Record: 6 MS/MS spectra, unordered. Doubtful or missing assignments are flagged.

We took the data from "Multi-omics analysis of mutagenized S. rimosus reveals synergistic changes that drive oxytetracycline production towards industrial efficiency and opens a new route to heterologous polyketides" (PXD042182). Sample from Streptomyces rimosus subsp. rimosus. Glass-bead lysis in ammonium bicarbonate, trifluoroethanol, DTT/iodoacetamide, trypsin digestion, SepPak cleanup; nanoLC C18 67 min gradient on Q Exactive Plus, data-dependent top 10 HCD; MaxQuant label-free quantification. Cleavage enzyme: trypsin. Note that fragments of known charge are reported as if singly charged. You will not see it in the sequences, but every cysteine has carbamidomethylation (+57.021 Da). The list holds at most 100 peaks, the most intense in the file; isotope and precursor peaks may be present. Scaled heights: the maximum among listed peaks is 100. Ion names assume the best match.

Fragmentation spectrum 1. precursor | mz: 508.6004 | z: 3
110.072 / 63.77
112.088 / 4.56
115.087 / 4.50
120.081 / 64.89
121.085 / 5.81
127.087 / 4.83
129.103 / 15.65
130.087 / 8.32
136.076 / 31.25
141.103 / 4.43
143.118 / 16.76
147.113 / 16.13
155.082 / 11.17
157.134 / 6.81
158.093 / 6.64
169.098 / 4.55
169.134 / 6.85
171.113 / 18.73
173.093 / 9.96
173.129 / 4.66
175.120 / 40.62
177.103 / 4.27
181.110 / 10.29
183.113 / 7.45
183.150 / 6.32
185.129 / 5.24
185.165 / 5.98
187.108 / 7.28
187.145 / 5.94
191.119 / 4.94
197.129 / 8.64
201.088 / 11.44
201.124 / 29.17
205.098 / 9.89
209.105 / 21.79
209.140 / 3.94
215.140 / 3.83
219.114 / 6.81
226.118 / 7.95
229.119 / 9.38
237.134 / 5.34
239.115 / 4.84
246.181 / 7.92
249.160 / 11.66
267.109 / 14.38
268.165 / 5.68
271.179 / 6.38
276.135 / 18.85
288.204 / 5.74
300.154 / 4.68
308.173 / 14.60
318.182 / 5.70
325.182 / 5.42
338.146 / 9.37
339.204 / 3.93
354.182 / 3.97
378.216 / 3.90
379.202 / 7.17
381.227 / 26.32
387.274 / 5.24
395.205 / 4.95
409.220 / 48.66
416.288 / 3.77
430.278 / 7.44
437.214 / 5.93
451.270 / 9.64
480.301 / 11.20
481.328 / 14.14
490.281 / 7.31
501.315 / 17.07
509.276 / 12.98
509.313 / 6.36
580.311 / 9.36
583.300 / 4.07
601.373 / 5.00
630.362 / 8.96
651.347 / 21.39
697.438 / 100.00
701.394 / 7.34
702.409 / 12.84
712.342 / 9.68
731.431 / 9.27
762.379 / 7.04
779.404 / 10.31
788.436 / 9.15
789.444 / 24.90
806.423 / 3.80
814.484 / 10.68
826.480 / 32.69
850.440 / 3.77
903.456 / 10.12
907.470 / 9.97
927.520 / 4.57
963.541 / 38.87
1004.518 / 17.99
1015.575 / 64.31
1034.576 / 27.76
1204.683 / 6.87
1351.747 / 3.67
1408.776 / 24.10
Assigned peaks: 175.12: y1+ | 288.20: y2+ | 451.27: y3+ | 580.31: y4+ | 651.35: y5+ | 779.40: y6+ | 850.44: y7+ | 907.47: y8+ | 1004.52: y9+ | 158.09: y1-NH3+ | 271.18: y2-NH3+ | 762.38: y6-NH3+ | 249.16: a2+ | 112.09: immonium R-NH3 | 136.08: immonium Y
Sequences that fit:
#1 LYGSVPGAQAEYLR (0.90)
Monoisotopic mass: 1522.7780 Da
Error: +0.9 ppm
Protein match: Formaldehyde dismutase (fdm1, A0ABY3YVS7)
Measured neutral mass: 1522.779 Da

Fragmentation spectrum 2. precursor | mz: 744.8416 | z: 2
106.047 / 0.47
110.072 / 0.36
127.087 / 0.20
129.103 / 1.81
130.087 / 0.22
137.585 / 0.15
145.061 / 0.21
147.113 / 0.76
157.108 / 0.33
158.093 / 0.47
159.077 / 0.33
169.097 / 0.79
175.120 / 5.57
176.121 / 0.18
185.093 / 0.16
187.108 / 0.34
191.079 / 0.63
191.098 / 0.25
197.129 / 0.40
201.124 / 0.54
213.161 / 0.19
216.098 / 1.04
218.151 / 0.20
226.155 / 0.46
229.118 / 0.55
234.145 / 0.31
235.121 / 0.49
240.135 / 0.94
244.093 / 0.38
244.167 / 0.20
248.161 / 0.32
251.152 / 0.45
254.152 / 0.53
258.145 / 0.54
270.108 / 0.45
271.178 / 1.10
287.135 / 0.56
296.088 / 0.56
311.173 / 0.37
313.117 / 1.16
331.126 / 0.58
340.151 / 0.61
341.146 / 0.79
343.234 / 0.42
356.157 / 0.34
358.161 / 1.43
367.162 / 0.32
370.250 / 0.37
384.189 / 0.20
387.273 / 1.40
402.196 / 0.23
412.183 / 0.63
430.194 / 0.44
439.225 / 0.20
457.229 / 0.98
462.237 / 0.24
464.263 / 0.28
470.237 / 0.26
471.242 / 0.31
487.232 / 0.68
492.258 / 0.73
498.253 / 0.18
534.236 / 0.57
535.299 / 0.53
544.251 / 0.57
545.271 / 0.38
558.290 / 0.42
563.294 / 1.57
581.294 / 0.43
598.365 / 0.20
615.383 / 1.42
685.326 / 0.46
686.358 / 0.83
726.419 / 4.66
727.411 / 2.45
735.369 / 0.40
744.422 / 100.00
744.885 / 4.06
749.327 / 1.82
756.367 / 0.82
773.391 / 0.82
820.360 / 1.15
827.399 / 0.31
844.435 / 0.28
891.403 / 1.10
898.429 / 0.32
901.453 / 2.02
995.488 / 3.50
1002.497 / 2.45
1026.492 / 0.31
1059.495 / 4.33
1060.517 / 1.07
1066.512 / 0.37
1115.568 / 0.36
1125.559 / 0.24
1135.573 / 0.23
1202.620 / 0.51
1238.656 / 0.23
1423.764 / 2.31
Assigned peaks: 175.12: y1+ | 534.24: y4+ | 749.33: y7+ | 820.36: y8+ | 891.40: y9+ | 1059.50: y11+ | 430.19: b5+ | 157.11: y1-H2O+ | 158.09: y1-NH3+ | 470.24: y4-CH4SO+ | 685.33: y7-CH4SO+ | 756.37: y8-CH4SO+ | 827.40: y9-CH4SO+ | 995.49: y11-CH4SO+ | 341.15: b4-H2O+ | 412.18: b5-H2O+ | 145.06: a2+ | 216.10: int(AGS) | 240.14: int(APA) | 258.15: int(VSA) | 287.14: int(AAGS) | 311.17: int(APAA) | 176.12: y1+ iso1
Sequences that fit:
#1 GDVSAPAAAGSAPM(+15.99)DR (0.90)
Monoisotopic mass: 1487.6675 Da
Error: +0.8 ppm
Protein match: PTS system fructose-specific EIIABC component (fruA, A0ABY3Z528)
Measured neutral mass: 1487.669 Da

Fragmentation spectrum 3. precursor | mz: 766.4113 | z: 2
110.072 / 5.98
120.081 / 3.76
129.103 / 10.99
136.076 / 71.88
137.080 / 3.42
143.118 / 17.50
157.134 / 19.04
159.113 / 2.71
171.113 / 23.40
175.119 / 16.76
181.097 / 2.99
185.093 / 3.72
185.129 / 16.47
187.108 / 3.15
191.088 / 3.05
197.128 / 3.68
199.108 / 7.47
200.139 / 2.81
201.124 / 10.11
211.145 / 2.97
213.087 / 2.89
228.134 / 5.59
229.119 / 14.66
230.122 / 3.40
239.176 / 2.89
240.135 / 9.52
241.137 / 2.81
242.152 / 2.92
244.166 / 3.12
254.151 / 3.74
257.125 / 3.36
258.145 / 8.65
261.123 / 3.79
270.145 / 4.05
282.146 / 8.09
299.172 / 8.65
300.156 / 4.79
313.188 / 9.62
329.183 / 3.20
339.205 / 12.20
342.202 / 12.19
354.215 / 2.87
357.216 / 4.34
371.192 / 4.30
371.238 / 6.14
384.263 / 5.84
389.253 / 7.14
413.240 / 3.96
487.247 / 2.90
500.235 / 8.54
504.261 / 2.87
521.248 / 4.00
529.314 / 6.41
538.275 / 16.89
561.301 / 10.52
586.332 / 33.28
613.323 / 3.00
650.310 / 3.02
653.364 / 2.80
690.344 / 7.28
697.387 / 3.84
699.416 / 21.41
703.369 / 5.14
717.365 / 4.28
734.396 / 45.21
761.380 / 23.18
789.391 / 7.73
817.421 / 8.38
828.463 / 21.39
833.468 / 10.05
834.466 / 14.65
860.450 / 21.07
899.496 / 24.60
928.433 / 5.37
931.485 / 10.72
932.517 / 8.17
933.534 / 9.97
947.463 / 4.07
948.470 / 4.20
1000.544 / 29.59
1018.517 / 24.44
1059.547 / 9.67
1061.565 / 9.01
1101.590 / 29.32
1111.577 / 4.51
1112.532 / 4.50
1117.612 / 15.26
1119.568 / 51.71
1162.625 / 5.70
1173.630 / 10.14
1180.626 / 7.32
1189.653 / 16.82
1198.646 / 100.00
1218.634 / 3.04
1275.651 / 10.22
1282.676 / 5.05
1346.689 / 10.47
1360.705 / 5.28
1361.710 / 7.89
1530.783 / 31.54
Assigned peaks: 175.12: y1+ | 371.24: y3+ | 529.31: y5+ | 586.33: y6+ | 699.42: y7+ | 828.46: y8+ | 899.50: y9+ | 1000.54: y10+ | 1101.59: y11+ | 1198.65: y12+ | 1361.71: y13+ | 171.11: b2+ | 354.22: y3-NH3+ | 1180.63: y12-H2O+ | 143.12: a2+ | 228.13: int(IGG) | 282.15: int(PTT-H2O) | 300.16: int(PTT) | 329.18: int(IGGT) | 371.19: int(PTTA) | 500.24: int(PTTAE) | 613.32: int(PTTAEI) | 136.08: immonium Y | 137.08: immonium Y iso1
Sequences that fit:
#1 GIYPTTAEIGGTPVR (0.99)
Monoisotopic mass: 1530.8042 Da
Error: +2.5 ppm
Protein match: Major membrane protein I (mmpI3, A0ABY3YTV6)
Measured neutral mass: 1530.808 Da

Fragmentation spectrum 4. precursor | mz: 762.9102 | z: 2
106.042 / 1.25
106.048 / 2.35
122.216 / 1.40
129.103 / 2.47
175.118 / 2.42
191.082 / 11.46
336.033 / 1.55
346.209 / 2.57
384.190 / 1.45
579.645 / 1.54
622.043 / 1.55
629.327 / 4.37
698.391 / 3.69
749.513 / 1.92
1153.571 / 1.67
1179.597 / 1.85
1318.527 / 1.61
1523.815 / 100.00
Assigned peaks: 346.21: y4+ | 629.33: y7+ | 1179.60: b12+ | 129.10: y1-H2O+
Sequences that fit:
#1 KRVESGPAAPADGAAK (0.60)
#2 other (0.40)
Measured neutral mass: 1523.806 Da

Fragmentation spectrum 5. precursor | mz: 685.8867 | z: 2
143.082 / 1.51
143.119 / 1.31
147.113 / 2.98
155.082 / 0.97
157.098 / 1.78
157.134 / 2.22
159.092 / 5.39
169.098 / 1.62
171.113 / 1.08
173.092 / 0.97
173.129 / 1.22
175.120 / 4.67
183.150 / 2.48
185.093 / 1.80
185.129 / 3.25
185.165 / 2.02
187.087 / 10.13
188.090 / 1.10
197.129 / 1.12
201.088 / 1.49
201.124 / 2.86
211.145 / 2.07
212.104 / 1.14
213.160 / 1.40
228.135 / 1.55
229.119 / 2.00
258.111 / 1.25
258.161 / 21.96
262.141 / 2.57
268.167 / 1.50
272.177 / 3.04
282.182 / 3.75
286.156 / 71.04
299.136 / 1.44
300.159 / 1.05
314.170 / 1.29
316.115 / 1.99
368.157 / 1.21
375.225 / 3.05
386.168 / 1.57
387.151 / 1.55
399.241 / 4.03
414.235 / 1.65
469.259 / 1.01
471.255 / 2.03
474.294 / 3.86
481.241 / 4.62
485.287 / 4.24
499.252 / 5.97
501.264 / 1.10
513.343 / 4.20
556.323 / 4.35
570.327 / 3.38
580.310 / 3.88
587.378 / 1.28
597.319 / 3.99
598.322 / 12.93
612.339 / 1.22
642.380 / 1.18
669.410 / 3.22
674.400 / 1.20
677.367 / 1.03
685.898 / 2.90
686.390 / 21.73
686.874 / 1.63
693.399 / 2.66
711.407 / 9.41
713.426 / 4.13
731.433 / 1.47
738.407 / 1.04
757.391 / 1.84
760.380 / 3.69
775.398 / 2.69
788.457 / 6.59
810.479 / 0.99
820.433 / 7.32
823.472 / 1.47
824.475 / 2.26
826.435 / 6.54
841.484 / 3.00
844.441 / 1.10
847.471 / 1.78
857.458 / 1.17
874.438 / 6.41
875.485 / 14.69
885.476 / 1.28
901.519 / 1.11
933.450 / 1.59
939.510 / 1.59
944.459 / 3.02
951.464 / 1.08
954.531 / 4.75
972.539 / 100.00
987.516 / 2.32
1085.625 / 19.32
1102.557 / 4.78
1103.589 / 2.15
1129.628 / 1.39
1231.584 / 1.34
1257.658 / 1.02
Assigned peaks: 147.11: y1+ | 262.14: y2+ | 375.23: y3+ | 474.29: y4+ | 587.38: y5+ | 731.43: y7+ | 788.46: y8+ | 875.49: y9+ | 972.54: y10+ | 1085.63: y11+ | 286.16: b2+ | 399.24: b3+ | 713.43: y7-H2O+ | 954.53: y10-H2O+ | 258.16: a2+ | 157.10: int(PS-CO) | 173.13: int(SL-CO) | 183.15: int(LP-CO) | 185.09: int(PS) | 185.17: int(LV-CO) | 201.12: int(SL) | 211.15: int(LP) | 213.16: int(LV) | 229.12: int(ID) | 299.14: int(PSGG) | 386.17: int(PSGGS) | 499.25: int(PSGGSL) | 159.09: immonium W
Sequences that fit:
#1 VWLPSGGSLVIDK (0.99)
Monoisotopic mass: 1369.7606 Da
Error: -1.2 ppm
Protein match: Ribonuclease E (rne, A0ABY3Z6B9)
Measured neutral mass: 1369.759 Da

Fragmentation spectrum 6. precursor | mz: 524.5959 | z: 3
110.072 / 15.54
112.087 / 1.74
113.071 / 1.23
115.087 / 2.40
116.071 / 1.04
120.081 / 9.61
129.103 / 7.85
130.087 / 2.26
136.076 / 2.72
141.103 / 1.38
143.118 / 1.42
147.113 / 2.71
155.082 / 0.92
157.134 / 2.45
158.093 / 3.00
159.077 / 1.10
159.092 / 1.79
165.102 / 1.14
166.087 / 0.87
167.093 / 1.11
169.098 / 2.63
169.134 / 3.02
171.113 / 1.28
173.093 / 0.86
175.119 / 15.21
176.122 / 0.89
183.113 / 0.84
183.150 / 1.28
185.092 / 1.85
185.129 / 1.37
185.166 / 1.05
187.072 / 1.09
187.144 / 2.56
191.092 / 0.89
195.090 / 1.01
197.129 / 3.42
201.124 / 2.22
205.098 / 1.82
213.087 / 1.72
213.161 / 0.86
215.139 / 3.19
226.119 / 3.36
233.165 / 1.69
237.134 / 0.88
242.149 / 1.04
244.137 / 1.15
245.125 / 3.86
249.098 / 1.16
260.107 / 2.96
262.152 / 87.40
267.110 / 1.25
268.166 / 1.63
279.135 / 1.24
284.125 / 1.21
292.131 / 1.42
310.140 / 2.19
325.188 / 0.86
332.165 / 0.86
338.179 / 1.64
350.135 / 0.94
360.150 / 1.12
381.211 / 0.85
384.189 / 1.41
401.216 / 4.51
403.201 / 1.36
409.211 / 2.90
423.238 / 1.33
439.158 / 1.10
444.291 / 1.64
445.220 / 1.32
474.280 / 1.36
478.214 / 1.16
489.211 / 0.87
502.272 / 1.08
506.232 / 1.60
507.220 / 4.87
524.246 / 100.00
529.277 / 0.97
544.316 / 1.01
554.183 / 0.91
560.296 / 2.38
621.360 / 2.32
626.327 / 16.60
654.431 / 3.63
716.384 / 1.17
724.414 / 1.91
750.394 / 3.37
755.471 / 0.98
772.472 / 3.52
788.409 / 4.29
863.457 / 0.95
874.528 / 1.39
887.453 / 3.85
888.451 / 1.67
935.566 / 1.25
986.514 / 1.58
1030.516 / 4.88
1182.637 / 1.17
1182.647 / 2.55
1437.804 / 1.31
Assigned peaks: 175.12: y1+ | 401.22: y3+ | 529.28: y4+ | 626.33: y5+ | 332.17: b3+ | 403.20: b4+ | 502.27: b5+ | 158.09: y1-NH3+ | 384.19: y3-NH3+ | 197.13: b2-CH4SO+ | 268.17: b3-CH4SO+ | 112.09: immonium R-NH3 | 176.12: y1+ iso1
Sequences that fit:
#1 LM(+15.99)AAVDESIPQPER (0.90)
Monoisotopic mass: 1570.7661 Da
Error: -0.2 ppm
Protein match: Elongation factor Tu (tuf2, A0ABY3Z539)
Measured neutral mass: 1570.766 Da